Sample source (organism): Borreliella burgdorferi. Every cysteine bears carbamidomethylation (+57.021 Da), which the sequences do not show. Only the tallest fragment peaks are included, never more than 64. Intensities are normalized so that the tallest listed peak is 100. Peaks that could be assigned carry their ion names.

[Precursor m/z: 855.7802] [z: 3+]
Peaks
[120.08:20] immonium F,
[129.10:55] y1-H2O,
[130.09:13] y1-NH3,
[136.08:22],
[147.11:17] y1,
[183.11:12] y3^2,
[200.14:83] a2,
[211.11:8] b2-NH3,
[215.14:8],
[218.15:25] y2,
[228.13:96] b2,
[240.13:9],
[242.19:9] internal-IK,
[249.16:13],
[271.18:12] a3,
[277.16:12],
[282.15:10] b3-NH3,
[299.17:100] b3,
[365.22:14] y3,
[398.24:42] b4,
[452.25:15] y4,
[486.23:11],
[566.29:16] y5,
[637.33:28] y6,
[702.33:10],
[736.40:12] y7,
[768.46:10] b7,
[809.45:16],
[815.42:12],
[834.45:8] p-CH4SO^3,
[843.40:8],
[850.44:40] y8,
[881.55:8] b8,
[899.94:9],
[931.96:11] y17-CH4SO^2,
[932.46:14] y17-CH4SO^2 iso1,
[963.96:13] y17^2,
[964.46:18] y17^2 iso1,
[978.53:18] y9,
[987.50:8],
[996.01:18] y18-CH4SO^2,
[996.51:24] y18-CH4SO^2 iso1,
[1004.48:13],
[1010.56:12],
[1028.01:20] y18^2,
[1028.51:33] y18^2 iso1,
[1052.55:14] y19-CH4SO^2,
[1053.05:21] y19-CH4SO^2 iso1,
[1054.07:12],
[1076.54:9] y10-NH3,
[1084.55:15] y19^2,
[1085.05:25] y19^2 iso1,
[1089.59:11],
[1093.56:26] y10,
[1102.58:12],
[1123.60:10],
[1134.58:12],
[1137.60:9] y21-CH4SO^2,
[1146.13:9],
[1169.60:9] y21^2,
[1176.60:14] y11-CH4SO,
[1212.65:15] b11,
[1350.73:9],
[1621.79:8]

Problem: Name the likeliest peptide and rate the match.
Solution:
#1 NLAVIKELSEDLM[Oxidation]DKNVANSFAK (99%)

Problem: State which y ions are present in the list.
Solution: y1, y2, y3, y4, y5, y6, y7, y8, y9, y10, y17, y18, y19 and y21.

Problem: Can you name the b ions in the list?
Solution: b2, b3, b4, b7, b8 and b11.

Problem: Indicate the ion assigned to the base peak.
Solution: The m/z 299.17 peak is b3, meaning the first 3 residues (NLA), charge 1+.